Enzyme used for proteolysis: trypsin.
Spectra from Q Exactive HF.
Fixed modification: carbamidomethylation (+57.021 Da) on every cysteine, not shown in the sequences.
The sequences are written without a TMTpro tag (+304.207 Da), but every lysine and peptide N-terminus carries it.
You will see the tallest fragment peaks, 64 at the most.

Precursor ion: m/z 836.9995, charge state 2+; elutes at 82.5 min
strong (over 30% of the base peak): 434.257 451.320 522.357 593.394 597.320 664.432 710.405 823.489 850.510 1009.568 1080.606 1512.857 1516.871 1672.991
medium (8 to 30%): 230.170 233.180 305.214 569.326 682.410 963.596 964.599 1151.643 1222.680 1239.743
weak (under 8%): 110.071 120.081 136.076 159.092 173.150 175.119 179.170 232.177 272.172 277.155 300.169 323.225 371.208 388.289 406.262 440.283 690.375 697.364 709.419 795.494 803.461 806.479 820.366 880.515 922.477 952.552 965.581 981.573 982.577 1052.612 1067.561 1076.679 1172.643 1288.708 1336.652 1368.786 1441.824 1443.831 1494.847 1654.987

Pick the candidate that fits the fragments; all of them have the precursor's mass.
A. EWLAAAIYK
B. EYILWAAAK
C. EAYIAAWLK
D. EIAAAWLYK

B, which is EYILWAAAK. The b and y ions that match come to 4 for A, 16 for B, 4 for C and 4 for D.

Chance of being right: 0.99
Labelled peaks: 136.08 imm(Y); 159.09 imm(W); 277.16 YI internal; 300.17 LW internal; 305.21 intact tag; 371.21 LWA internal; 406.26 a1; 434.26 b1; 451.32 y1; 522.36 y2; 569.33 a2; 593.39 y3; 597.32 b2; 664.43 y4; 682.41 a3; 710.41 b3; 795.49 a4; 823.49 b4; 850.51 y5; 963.60 y6; 964.60 y6 isotope; 981.57 a5; 982.58 a5 isotope; 1009.57 b5; 1052.61 a6; 1076.68 y7; 1080.61 b6; 1151.64 b7; 1222.68 b8; 1239.74 y8; 1672.99 precursor